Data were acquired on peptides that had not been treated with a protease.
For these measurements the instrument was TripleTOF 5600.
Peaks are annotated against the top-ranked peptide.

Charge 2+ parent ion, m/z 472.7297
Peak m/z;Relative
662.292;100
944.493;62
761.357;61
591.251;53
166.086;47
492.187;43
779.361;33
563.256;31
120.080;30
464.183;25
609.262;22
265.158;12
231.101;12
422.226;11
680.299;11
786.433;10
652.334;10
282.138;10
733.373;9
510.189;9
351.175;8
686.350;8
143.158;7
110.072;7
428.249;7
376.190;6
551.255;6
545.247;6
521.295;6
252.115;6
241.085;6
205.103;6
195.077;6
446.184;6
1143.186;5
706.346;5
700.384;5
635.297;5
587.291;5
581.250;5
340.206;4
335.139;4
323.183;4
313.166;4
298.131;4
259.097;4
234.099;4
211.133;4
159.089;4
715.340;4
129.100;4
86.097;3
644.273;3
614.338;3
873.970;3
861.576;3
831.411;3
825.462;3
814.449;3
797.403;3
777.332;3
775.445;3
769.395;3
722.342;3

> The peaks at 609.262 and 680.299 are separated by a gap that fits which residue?
The match is alanine (A): gap 71.037, residue mass 71.037.

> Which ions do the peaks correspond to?
y1+: 166.086
y2+: 265.158
y7+: 686.350
b2+: 259.097
b5+: 510.189
b6+: 609.262
b7+: 680.299
b8+: 779.361
y8-H2O+: 797.403
b2-H2O+: 241.085
b5-H2O+: 492.187
b6-H2O+: 591.251
b7-H2O+: 662.292
b8-H2O+: 761.357
a2+: 231.101
GGHV internal: 351.175
H immonium: 110.072
F immonium: 120.080

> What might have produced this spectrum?
  EEGGHVAVF 99%

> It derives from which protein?
6-phosphofructo-2-kinase/fructose-2,6-bisphosphatase 4 (PFKFB4, Q16877), residues 120 to 128.

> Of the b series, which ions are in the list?
b2, b5, b6, b7 and b8.